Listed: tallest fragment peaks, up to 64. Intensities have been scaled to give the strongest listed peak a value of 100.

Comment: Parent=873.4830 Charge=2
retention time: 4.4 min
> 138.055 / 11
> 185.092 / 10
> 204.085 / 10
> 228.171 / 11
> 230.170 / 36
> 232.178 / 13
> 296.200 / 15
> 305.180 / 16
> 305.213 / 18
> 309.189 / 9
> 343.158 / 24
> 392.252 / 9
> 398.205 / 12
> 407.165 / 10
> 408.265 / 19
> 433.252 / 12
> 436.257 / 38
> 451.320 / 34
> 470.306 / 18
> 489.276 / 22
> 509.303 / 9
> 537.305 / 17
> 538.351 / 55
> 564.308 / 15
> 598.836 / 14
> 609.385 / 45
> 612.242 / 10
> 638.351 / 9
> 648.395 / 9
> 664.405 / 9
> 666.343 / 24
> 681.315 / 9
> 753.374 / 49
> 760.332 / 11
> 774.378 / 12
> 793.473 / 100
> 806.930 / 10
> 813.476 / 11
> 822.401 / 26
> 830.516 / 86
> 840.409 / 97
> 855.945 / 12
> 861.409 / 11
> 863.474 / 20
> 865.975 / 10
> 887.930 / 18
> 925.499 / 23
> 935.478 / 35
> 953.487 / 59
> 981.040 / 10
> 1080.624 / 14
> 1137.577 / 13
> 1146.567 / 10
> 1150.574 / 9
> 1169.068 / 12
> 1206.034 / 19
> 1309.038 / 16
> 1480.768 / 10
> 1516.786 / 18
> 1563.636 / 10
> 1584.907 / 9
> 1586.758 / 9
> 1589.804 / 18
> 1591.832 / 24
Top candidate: [TMTpro]-MTESSLPSASK[TMTpro] (prob. 0.99)
Modified residues: a TMTpro tag on the N-terminus and a TMTpro tag on K11
Calculated mass: 1744.9526 Da
Mass error: -0.7 ppm
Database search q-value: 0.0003
Measured neutral mass: 1744.951 Da
Order not fixed by the main ion series: P7-S8
Assigned peaks:
y5 793.473
b5 840.409
b6 953.487
y2 538.351
b4 753.374
y3 609.385
b1 436.257
b6-H2O 935.478
y1 451.320
b5-H2O 822.401
b3 666.343
int(PSAS) 343.158
a6 925.499
a1 408.265
whole tag 305.213
b2 537.305
y8 1080.624
b8 1137.577
int(PS) 185.092
a3 638.351
a2 509.303

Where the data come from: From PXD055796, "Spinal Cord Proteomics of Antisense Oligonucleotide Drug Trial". Species of origin: Homo sapiens. Conditions of this sample: run type: fraction series; material: spinal cord tissue; extract: high-pH reversed-phase peptide fraction; fraction: 87. The digesting enzyme was trypsin. MS2 spectra: HCD, acquired on Orbitrap Astral.